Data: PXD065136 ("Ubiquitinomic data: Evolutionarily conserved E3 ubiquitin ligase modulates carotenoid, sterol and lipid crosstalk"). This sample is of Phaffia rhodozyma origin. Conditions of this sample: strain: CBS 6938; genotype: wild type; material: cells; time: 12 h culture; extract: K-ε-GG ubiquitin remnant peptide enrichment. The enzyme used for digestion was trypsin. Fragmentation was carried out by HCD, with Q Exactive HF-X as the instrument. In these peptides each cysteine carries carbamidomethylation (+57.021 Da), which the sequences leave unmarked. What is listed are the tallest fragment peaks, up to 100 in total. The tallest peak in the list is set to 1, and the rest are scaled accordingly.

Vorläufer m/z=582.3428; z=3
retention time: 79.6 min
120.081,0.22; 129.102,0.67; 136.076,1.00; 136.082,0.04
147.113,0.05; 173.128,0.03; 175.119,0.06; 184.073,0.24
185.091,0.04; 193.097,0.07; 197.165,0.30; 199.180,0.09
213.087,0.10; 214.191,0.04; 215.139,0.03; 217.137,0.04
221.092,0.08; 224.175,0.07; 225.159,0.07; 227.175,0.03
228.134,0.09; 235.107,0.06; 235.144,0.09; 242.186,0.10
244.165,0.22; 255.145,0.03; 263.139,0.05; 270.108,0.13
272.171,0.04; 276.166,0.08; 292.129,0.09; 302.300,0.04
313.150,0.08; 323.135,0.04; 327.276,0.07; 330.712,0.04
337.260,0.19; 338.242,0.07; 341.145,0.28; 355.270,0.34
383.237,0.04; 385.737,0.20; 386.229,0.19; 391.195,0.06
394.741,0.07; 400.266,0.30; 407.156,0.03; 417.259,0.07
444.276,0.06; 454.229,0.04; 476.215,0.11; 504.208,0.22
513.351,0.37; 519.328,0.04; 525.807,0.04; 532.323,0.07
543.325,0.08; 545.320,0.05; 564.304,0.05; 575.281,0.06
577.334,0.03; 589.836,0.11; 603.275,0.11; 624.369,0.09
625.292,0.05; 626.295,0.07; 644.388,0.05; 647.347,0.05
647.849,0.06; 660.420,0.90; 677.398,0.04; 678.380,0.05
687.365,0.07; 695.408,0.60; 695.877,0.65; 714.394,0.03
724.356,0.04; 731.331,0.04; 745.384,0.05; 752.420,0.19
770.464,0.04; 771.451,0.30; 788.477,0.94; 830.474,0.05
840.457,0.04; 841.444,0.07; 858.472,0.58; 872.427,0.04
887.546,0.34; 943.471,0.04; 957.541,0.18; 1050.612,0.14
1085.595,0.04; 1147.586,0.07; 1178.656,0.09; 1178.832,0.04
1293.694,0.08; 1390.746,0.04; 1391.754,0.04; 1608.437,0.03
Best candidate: KLIPDGAYVQFIRPK
ID confidence: very high, 99%
Molecular formula: C83H133N21O20
Calculated monoisotopic mass: 1744.0036 Da
Share of listed intensity explained: 82%
Backbone bonds with an ion: 13 of 14
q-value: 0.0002
Protein match: 60s ribosomal protein l10 (A0A0F7SYR7)
Protein positions: 189-203
Species: Phaffia rhodozyma
Residues the ladder does not order: K1-L2
Peak annotations:
| m/z | ion |
|---|---|
| 120.081 | imm F |
| 129.102 | y1-H2O+ |
| 136.076 | imm Y |
| 147.113 | y1+ |
| 185.091 | int(PD-CO) |
| 199.180 | int(LI-CO) |
| 213.087 | int(PD) |
| 214.191 | a2+ |
| 224.175 | b2-H2O+ |
| 225.159 | b2-NH3+ |
| 227.175 | int(LI) |
| 228.134 | int(VQ) |
| 235.107 | int(AY) |
| 235.144 | int(YV-CO) |
| 242.186 | b2+ |
| 244.165 | y2+ |
| 263.139 | int(YV) |
| 270.108 | int(PDG) |
| 292.129 | int(GAY) |
| 327.276 | a3+ |
| 330.712 | y5++ |
| 337.260 | b3-H2O+ |
| 338.242 | b3-NH3+ |
| 341.145 | int(PDGA) |
| 355.270 | b3+ |
| 383.237 | y3-NH3+ |
| 386.229 | y6-NH3++ |
| 391.195 | int(YVQ) |
| 394.741 | y6++ |
| 400.266 | y3+ |
| 407.156 | int(DGAY) |
| 417.259 | int(FIR) |
| 444.276 | y7++ |
| 504.208 | int(PDGAY) |
| 513.351 | y4+ |
| 525.807 | y8++ |
| 545.320 | int(QFIR) |
| 589.836 | y10++ |
| 603.275 | int(PDGAYV) |
| 624.369 | b6+ |
| 647.347 | y11++ |
| 647.849 | y11++ M+1 |
| 660.420 | y5+ |
| 677.398 | b7-H2O+ |
| 678.380 | b7-NH3+ |
| 687.365 | y12-NH3++ |
| 695.408 | b7+ |
| 695.877 | y12++ |
| 752.420 | y13++ |
| 771.451 | y6-NH3+ |
| 788.477 | y6+ |
| 830.474 | a8+ |
| 840.457 | b8-H2O+ |
| 841.444 | b8-NH3+ |
| 858.472 | b8+ |
| 887.546 | y7+ |
| 957.541 | b9+ |
| 1050.612 | y8+ |
| 1085.595 | b10+ |
| 1293.694 | y11+ |
| 1390.746 | y12+ |
| 1391.754 | y12+ M+1 |